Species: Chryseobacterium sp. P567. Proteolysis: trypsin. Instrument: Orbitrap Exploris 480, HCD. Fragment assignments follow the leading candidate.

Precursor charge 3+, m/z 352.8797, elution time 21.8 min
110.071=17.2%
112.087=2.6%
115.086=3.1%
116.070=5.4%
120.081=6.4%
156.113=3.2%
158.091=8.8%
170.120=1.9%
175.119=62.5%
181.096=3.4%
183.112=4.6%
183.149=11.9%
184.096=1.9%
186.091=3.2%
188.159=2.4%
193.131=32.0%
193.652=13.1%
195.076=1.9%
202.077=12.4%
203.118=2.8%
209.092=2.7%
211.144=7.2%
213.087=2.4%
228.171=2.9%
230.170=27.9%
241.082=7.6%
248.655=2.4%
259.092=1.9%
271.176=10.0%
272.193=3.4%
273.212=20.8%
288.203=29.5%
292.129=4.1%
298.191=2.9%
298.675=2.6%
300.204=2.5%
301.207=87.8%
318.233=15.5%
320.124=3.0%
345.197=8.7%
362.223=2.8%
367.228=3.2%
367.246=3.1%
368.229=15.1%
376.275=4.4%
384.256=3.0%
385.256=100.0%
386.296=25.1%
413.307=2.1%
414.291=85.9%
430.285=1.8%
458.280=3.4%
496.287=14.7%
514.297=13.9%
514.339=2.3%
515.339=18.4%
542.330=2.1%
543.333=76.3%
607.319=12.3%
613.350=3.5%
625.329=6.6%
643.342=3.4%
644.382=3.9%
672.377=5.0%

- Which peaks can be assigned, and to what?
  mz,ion
175.119,y1 +R
288.203,y2 +L
385.256,y3 +P
193.131,y3^2
514.297,y4 +E
643.342,y5 +E
301.207,b1 +(tmt)-A
414.291,b2 +I
543.333,b3 +E
672.377,b4 +E
158.091,y1-NH3
271.176,y2-NH3
367.246,y3-H2O
368.229,y3-NH3
496.287,y4-H2O
625.329,y5-H2O
273.212,a1
386.296,a2
515.339,a3
644.382,a4
183.149,internal PL-CO
211.144,internal PL
241.082,internal EE-H2O
259.092,internal EE
112.087,imm R-NH3
230.170,intact tag

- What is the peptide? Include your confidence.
  (tmt)-AIEEPLR, probability 98%

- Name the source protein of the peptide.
  Chaperonin GroEL (groL, A0AAD0YWA6, Chryseobacterium indologenes), residues 446 to 452; number of other genes with the same peptide: 2.